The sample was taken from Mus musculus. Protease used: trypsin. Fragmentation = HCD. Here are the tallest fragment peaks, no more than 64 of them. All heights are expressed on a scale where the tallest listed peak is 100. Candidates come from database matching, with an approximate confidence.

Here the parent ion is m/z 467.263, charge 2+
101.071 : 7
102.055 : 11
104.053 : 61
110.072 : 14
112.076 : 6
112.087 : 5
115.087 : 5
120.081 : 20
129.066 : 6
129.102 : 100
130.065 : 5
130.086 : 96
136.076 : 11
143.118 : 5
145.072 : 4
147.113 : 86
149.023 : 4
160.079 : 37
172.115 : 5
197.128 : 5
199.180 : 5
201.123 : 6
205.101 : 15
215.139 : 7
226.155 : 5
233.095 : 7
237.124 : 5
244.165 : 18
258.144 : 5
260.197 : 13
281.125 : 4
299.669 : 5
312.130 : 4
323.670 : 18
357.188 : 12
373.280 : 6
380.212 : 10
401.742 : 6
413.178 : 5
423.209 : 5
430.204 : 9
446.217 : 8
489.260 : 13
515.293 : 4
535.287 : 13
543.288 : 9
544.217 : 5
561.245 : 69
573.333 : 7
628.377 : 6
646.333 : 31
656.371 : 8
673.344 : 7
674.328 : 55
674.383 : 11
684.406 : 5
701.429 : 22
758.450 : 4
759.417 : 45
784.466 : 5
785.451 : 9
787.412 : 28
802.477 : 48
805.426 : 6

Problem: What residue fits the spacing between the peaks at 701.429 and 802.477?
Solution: A difference of 101.048 is observed; it matches threonine (T), residue mass 101.048.

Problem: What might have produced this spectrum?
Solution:
1) MTGRDLLK	very high

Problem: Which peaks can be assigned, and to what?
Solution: imm M = 104.053 | imm R-NH3 = 112.087 | y1-H2O = 129.102 | y1-NH3 = 130.086 | y1 = 147.113 | a2 = 205.101 | b2 = 233.095 | y2 = 260.197 | b5^2 = 281.125 | y3 = 373.280 | y7^2 = 401.742 | int. TGRD = 430.204 | b4 = 446.217 | b5-NH3 = 544.217 | b5 = 561.245 | a6 = 646.333 | b6 = 674.328 | y6-NH3 = 684.406 | y6 = 701.429 | a7 = 759.417 | y7-H2O = 784.466 | y7-NH3 = 785.451 | b7 = 787.412 | y7 = 802.477

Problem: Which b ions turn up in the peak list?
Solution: b2, b4, b5, b6 and b7.